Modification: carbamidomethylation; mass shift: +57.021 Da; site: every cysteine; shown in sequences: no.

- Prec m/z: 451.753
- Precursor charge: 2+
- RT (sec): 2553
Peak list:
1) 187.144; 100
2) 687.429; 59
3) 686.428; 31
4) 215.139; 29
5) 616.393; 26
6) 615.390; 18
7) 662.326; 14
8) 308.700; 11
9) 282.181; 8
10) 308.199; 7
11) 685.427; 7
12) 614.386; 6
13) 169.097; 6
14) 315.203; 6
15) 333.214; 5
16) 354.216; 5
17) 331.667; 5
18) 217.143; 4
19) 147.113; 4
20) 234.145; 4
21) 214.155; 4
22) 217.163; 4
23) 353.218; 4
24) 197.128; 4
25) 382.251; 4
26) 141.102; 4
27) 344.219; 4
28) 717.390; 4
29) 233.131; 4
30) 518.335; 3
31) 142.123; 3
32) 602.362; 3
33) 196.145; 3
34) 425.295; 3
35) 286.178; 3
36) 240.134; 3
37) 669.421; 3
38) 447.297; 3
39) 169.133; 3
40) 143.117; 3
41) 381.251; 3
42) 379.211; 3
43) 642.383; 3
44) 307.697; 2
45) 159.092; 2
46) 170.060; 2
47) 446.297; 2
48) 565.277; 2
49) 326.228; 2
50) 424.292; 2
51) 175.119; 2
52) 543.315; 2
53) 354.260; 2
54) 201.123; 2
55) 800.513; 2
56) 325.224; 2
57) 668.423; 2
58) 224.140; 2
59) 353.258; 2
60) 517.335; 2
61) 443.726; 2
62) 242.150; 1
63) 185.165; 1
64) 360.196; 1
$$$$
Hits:
#1 M[Oxidation]LVIDPAK: about even
#2 M[Oxidation]LVLDPAK: less likely
#3 M[Oxidation]LVVEPAK: less likely
Measured neutral mass: 901.491 Da
Assignments (best match): 147.113 is y(1) +K, 315.203 is y(3) +PA, 543.315 is y(5) +ID, 642.383 is y(6) +V, 360.196 is b(3) +M[Oxidation]LV, 201.123 is y(2)-NH3, 197.128 is b(2)-CH4SO, 233.131 is a(2)
Probable co-eluting peptide: TIAPALVSK (2+), giving 215.139 is b(2), 234.145 is y(2), 286.178 is b(3), 333.214 is y(3), 446.297 is y(4), 517.335 is y(5), 614.386 is y(6), 685.427 is y(7)

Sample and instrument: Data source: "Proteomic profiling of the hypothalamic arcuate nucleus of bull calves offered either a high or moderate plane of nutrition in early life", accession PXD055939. Taxonomy: Bos taurus. Experimental condition: material: hypothalamic arcuate nucleus. Protease for the digest: trypsin. Recorded with HCD fragmentation (instrument: Q Exactive HF).